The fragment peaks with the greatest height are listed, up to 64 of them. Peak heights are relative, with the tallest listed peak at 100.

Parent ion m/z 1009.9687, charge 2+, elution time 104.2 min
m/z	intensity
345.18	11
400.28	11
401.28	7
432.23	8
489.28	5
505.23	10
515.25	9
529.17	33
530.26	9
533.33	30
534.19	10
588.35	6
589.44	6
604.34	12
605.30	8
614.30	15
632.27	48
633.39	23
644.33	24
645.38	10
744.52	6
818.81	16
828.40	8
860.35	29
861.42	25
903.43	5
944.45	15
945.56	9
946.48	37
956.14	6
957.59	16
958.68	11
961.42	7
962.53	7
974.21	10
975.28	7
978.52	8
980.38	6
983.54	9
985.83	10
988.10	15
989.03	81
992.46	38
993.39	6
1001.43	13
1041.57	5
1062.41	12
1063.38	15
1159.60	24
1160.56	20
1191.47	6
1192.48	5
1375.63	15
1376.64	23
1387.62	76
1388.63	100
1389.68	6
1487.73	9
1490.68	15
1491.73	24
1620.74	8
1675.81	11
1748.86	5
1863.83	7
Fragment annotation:
400.28	y4
529.17	y5 +E
644.33	y6 +D
860.35	y8 +TD
1062.41	y10 +SD
1191.47	y11 +E
1387.62	y13 +PV
345.18	b1 +[TMT6plex]-D
432.23	b2 +S
533.33	b3 +T
632.27	b4 +V
828.40	b6 +PV
957.59	b7 +E
1159.60	b9 +SD
1375.63	b11 +TD
1490.68	b12 +D
515.25	b3-H2O
614.30	b4-H2O
505.23	a3
604.34	a4
530.26	y5 13C
534.19	b3 13C
633.39	b4 13C
645.38	y6 13C
958.68	b7 13C
1160.56	b9 13C
1192.48	y11 13C
Candidate peptides:
* [TMT6plex]-DSTVPVESDTDDEGAPR [99%]
Mods: a TMT 6/10/11-plex tag on the N-terminus
Monoisotopic mass: 2017.9279 Da
Precursor mass error: -2.5 ppm
Share of listed intensity explained: 46%
Cleavages seen: 10 of 16
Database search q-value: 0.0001
From protein: 60S ribosomal export protein NMD3 (Nmd3, F6PUQ7)
Location: 503-519
Organism: Rattus norvegicus
Observed mass: 2017.923 Da

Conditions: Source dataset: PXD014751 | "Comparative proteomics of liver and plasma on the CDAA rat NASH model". Sample from Rattus norvegicus. Experimental condition: strain: Han Wistar (RjHan:WI); time: 12 weeks on diet; diet: CDAA and CSAA animals mixed in one TMT plex. Enzyme used for proteolysis: trypsin. Mass spectrometer: Orbitrap Fusion Lumos. Fragmentation method: CID. Low-resolution MS/MS; allow 0.5 m/z on fragment masses.